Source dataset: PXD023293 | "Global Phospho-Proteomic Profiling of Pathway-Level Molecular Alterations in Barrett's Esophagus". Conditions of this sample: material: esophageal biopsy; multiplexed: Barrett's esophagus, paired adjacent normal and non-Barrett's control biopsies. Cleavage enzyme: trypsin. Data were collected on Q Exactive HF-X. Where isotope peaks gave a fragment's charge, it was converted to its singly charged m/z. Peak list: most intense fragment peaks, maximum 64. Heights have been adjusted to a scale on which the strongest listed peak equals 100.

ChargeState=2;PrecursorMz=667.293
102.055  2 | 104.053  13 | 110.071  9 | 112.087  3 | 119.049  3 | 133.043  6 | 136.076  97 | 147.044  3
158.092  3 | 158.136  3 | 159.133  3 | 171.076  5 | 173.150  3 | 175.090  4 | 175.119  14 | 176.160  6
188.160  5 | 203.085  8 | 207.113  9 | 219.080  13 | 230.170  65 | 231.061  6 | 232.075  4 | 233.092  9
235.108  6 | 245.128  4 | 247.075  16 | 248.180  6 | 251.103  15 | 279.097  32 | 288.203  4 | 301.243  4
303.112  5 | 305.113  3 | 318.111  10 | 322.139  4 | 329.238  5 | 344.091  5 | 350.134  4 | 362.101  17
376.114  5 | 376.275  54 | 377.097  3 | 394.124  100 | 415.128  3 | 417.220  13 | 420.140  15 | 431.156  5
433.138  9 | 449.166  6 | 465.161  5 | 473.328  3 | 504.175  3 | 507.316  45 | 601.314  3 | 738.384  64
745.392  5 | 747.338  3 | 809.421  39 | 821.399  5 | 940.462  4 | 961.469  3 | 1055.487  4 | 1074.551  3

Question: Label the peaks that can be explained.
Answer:
| m/z | ion |
|---|---|
| 104.053 | immonium M |
| 133.043 | immonium C(cam) |
| 136.076 | immonium Y |
| 175.090 | internal MA-CO |
| 203.085 | internal MA |
| 219.080 | internal DM-CO |
| 230.170 | cleaved tag |
| 231.061 | internal DD |
| 232.075 | internal AC(+57.02) |
| 247.075 | internal DM |
| 251.103 | a2 |
| 279.097 | b2 |
| 303.112 | internal AAC(+57.02) |
| 318.111 | internal DMA |
| 362.101 | internal DDM |
| 376.114 | b3-H2O |
| 376.275 | y1 |
| 394.124 | b3 |
| 433.138 | internal DDMA |
| 507.316 | y2 |
| 738.384 | y4 |
| 809.421 | y5 |
| 940.462 | y6 |
| 1055.487 | y7 |

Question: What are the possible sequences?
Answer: YDDMAAC(+57.02)MK(+229.16), probability 99%

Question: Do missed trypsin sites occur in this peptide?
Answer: Missed sites: 0.